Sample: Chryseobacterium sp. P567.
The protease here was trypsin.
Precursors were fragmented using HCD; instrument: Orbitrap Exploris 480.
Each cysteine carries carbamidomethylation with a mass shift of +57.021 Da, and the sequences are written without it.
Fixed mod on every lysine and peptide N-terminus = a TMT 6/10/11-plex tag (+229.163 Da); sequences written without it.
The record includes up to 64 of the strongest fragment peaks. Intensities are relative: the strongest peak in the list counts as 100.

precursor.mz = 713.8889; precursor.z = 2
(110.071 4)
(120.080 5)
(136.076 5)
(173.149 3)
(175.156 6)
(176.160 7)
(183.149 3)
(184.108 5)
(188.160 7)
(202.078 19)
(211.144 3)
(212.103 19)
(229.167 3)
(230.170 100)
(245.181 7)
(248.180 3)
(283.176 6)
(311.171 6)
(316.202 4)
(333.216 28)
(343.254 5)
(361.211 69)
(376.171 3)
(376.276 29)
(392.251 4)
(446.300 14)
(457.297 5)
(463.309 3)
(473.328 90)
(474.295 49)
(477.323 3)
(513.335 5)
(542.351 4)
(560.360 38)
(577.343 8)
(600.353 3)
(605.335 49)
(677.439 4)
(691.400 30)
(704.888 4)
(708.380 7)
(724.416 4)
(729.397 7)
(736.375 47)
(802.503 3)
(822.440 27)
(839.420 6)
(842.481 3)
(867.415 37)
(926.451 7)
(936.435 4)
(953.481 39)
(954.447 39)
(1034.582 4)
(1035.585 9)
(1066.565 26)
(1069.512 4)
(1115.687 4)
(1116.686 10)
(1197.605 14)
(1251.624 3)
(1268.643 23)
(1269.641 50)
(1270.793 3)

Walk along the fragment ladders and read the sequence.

The precursor, m/z 713.8889 with charge state 2+, has neutral mass 1425.763 Da.

From the C-terminus, the y series, with water plus one proton (19.018) as its origin:
y1 376.276: +357.258 = K(+229.16)
y2 473.328: +97.052 = P
y3 560.360: +87.032 = S
y4 691.400: +131.040 = M
y5 822.440: +131.040 = M
y6 953.481: +131.041 = M
y7 1066.565: +113.084 = L/I
Step from the last y ion to MH+: 360.21 = M with the terminal +229.16

b-ion series, N-terminus onward, starting at 1.007 (a proton):
b1 361.211: +360.204 = M with the terminal +229.16
b2 474.295: +113.084 = L/I
b3 605.335: +131.040 = M
b4 736.375: +131.040 = M
b5 867.415: +131.040 = M
b6 954.447: +87.032 = S
Last b ion to MH+ minus water: 454.31 = a gap that could be K(+229.16) + P

Calculated mass 1425.762 Da; matched peptide MIMMMSPK. The ladders do not distinguish L from I.

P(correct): 0.99
What each peak is: intact tag at 230.170; y(2) at 473.328; b(1) at 361.211; b(3) at 605.335; b(2) at 474.295; b(4) at 736.375; y(6) at 953.481; b(6) at 954.447; y(3) at 560.360; b(5) at 867.415; y(4) at 691.400; y(1) at 376.276; a(1) at 333.216; y(5) at 822.440; y(7) at 1066.565; a(2) at 446.300; a(3) at 577.343; a(6) at 926.451; a(4) at 708.380; a(5) at 839.420; b(6)-H2O at 936.435; y(3)-H2O at 542.351; parent-H2O 2+ at 704.888; int(IMM) at 376.171